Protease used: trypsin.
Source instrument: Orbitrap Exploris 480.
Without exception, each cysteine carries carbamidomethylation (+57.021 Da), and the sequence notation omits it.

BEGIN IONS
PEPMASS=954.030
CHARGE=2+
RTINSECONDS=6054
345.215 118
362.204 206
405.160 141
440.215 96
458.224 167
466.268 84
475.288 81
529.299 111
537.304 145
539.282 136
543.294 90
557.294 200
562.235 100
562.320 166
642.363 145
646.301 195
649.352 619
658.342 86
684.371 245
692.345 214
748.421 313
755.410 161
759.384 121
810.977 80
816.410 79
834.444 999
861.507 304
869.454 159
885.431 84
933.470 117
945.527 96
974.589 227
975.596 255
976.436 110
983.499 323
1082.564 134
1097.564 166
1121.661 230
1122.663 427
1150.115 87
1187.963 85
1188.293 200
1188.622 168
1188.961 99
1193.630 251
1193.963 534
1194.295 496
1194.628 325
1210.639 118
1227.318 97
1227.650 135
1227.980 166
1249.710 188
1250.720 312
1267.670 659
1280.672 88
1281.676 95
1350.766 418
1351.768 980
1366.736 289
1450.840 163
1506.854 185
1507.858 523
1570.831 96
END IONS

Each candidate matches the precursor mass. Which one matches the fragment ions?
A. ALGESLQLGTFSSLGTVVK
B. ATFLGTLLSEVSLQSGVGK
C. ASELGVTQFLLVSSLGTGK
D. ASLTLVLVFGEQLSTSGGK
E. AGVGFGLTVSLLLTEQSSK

Candidate C. Matched b and y fragment ions: 1 for A, 0 for B, 15 for C, 1 for D and 0 for E.

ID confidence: 0.99
Annotation: {"y4": 362.204, "b5-H2O": 440.215, "b5": 458.224, "y5": 475.288, "a6": 529.299, "b6-H2O": 539.282, "b6": 557.294, "y6": 562.320, "y7": 649.352, "b7": 658.342, "y8": 748.421, "y9": 861.507, "b9": 933.470, "y10": 974.589, "y10 13C": 975.596, "y11": 1121.661, "y12": 1249.710, "y13": 1350.766, "y15": 1506.854}
Looks chimeric with: LGAPGFVGLNYFQSLTPK, 2+, precursor 955.02. Ions: y3 345.215, b6 543.294, b7 642.363, y9 1097.564, y11 1267.670, y12 1366.736, y14 1570.831